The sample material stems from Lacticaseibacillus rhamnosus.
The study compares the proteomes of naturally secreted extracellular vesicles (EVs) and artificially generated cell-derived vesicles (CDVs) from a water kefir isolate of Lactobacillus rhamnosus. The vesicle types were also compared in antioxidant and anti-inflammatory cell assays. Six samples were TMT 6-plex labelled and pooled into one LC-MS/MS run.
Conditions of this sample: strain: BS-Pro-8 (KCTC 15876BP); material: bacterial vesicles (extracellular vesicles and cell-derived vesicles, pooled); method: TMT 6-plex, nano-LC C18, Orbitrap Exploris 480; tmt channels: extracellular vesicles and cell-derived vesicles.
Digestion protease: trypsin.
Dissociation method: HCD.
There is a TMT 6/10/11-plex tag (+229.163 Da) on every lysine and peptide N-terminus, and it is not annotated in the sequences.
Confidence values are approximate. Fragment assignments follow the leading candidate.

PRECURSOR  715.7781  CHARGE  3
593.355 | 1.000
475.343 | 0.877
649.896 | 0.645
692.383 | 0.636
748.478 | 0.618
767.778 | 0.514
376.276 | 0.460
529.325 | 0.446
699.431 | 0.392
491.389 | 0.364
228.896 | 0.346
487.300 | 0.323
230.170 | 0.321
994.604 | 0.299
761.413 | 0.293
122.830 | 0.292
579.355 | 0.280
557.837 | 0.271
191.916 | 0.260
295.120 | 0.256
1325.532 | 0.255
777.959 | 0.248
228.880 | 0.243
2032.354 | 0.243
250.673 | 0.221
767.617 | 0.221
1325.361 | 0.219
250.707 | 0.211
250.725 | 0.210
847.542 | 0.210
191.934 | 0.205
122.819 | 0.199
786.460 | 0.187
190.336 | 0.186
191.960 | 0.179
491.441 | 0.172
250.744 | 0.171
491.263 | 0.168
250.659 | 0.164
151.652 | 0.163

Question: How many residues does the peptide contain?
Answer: It contains 15 residues.

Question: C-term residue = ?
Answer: Lysine, written K.

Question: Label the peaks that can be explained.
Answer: 376.276 = y1; 475.343 = y2; 748.478 = y5; 847.542 = y6; 529.325 = b6^2+; 557.837 = b7^2+; 593.355 = b8^2+; 649.896 = b9^2+; 699.431 = b10^2+; 786.460 = b12^2+; 230.170 = whole tag

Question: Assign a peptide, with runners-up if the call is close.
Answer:
  VKGQADGALVSSVVK, very high

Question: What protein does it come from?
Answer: GatB/YqeY domain-containing protein (CYJ91_01650, A0AAP8J2L3), residues 129 to 143; the same sequence is also encoded elsewhere (other genes: 2).